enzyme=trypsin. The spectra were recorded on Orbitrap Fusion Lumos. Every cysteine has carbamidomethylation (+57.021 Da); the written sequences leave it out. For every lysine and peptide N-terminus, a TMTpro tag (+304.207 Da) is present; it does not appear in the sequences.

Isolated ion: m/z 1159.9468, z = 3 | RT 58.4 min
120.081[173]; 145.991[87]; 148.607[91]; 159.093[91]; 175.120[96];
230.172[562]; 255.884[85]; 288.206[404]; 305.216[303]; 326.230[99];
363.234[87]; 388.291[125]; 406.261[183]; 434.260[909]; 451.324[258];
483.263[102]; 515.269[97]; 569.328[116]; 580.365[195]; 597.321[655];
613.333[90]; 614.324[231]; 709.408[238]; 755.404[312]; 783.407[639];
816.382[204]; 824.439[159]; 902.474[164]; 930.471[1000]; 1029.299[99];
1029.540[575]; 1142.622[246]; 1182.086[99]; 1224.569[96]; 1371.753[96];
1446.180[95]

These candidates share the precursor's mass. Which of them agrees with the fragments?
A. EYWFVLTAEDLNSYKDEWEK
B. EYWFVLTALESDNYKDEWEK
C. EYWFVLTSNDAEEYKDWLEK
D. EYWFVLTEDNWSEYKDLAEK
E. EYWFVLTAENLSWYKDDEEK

Option E: EYWFVLTAENLSWYKDDEEK. Totals of matched b and y ions: 8 for A, 8 for B, 8 for C, 8 for D and 11 for E.

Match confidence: confident
Labelled peaks: b4 at 930.471 | b1 at 434.260 | b2 at 597.321 | b3 at 783.407 | b5 at 1029.540 | a3 at 755.404 | cleaved tag at 305.216 | y1 at 451.324 | b6 at 1142.622 | y3 at 709.408 | y2 at 580.365 | a1 at 406.261 | immonium F at 120.081 | a4 at 902.474 | y4 at 824.439 | a2 at 569.328 | y6 at 1371.753 | immonium W at 159.093